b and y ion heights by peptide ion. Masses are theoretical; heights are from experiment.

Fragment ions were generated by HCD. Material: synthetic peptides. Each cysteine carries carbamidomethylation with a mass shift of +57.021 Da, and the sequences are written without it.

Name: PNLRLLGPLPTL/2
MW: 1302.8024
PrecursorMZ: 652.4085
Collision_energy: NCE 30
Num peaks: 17
212.103 20 b2
233.150 120 y2
330.202 829 y3
382.742 10 b7²⁺
431.269 100 b8²⁺
481.288 20 b4
487.811 100 b9²⁺
536.337 100 b10²⁺
540.339 10 y5
586.861 40 b11²⁺
594.372 40 b5
597.361 30 y6
707.456 130 b6
764.478 120 b7
974.615 999 b9
979.630 20 y9
1092.714 20 y10

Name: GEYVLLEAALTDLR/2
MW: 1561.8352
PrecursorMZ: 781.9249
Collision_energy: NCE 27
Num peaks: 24
175.119 60 y1
187.071 70 b2
288.203 330 y2
350.135 729 b3
403.230 160 y3
449.203 440 b4
504.278 330 y4
557.827 20 y10²⁺
562.287 340 b5
607.361 10 y11²⁺
617.362 360 y5
675.371 170 b6
688.399 529 y6
759.436 689 y7
804.414 100 b7
875.451 110 b8
888.479 999 y8
946.488 120 b9
1001.563 939 y9
1059.572 30 b10
1114.647 709 y10
1160.620 10 b11
1213.715 130 y11
1376.778 20 y12

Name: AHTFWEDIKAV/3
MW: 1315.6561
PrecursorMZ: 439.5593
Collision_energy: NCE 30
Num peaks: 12
118.086 187 y1
189.123 125 y2
209.103 983 b2
310.151 796 b3
317.218 999 y3
322.153 187 b5²⁺
430.302 406 y4
457.219 531 b4
545.329 687 y5
643.299 421 b5
674.372 219 y6
887.368 62 b7

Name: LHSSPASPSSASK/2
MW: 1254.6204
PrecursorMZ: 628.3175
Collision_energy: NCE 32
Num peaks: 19
147.113 30 y1
234.145 60 y2
251.150 999 b2
305.182 30 y3
338.182 190 b3
389.198 30 b8²⁺
392.214 40 y4
425.214 60 b4
571.775 350 y12²⁺
576.299 250 y6
593.304 20 b6
663.331 100 y7
680.336 30 b7
734.368 40 y8
831.421 430 y9
918.453 260 y10
1005.485 749 y11
1022.490 20 b11
1109.522 10 b12

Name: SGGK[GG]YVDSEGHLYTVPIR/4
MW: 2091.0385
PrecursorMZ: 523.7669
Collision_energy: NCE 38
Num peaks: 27
145.061 170 b2
175.119 350 y1
193.132 130 y3²⁺
202.082 60 b3
288.203 110 y2
304.145 10 b5²⁺
385.256 999 y3
444.220 160 b4
484.324 150 y4
499.793 120 y8²⁺
503.232 20 b13³⁺
528.303 70 y9²⁺
585.372 400 y5
592.825 40 y10²⁺
607.283 270 b5
616.271 50 b11²⁺
636.341 130 y11²⁺
672.813 30 b12²⁺
693.854 260 y12²⁺
706.352 40 b6
743.388 40 y13²⁺
748.435 869 y6
821.379 30 b7
824.920 30 y14²⁺
861.519 619 y7
998.578 80 y8
1055.600 90 y9

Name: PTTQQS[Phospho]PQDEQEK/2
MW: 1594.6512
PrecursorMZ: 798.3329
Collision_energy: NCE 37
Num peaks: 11
147.113 180 y1
199.108 270 b2
276.155 150 y2
300.155 70 b3
404.214 100 y3
428.214 210 b4
533.257 320 y4
556.273 110 b5
648.284 340 y5
776.342 80 y6
873.395 999 y7

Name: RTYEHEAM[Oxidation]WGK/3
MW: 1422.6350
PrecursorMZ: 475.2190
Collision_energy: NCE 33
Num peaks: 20
147.113 170 y1
204.134 230 y2
258.156 40 b2
344.164 619 b5²⁺
390.214 200 y3
408.685 559 b6²⁺
421.219 170 b3
437.697 50 y7²⁺
444.204 519 b7²⁺
517.722 180 b8²⁺
537.249 40 y4
550.262 999 b4
608.286 120 y5
639.272 20 b10²⁺
687.321 210 b5
737.329 90 y6
816.363 60 b6
874.388 10 y7
887.401 40 b7
1034.436 20 b8

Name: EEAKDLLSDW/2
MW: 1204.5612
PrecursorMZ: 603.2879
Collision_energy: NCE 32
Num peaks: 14
205.097 999 y1
259.092 83 b2
320.124 513 y2
330.130 28 b3
407.156 69 y3
458.225 28 b4
520.240 14 y4
573.251 83 b5
686.336 97 b6
799.420 55 b7
876.446 28 y7
886.452 28 b8
947.483 55 y8
1001.479 83 b9

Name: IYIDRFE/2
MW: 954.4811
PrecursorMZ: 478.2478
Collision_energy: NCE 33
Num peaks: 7
148.060 10 y1
277.155 90 b2
295.129 30 y2
451.230 180 y3
566.257 240 y4
679.341 999 y5
842.404 609 y6

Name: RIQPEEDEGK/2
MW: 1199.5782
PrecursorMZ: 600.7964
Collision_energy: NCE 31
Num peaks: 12
147.113 230 y1
204.134 719 y2
333.177 410 y3
398.251 360 b3
448.204 70 y4
577.246 70 y5
624.346 120 b5
753.389 210 b6
803.342 160 y7
868.416 999 b7
997.458 639 b8
1054.480 270 b9

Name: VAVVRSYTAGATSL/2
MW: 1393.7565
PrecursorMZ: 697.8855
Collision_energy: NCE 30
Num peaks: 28
132.102 170 y1
171.113 290 b2
219.134 999 y2
270.181 150 b3
320.182 290 y3
369.250 20 b4
391.219 20 y4
438.751 40 b8²⁺
448.240 40 y5
474.269 60 b9²⁺
502.780 340 b10²⁺
519.277 50 y6
525.351 140 b5
538.298 160 b11²⁺
588.822 190 b12²⁺
612.383 50 b6
620.325 40 y7
632.338 20 b13²⁺
775.446 210 b7
876.494 270 b8
947.531 440 b9
1004.552 450 b10
1026.521 70 y10
1075.589 999 b11
1125.590 110 y11
1176.637 500 b12
1224.658 70 y12
1263.669 50 b13

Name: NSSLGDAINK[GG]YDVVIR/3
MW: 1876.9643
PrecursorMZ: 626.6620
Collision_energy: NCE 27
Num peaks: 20
175.119 290 y1
202.082 719 b2
288.203 200 y2
289.114 110 b3
387.271 340 y3
486.340 310 y4
503.788 250 y7²⁺
560.809 420 y8²⁺
601.367 729 y5
617.351 250 y9²⁺
652.870 220 y10²⁺
710.383 160 y11²⁺
738.894 929 y12²⁺
764.430 999 y6
795.436 539 y13²⁺
838.952 689 y14²⁺
882.468 230 y15²⁺
1006.568 260 y7
1120.611 450 y8
1233.695 100 y9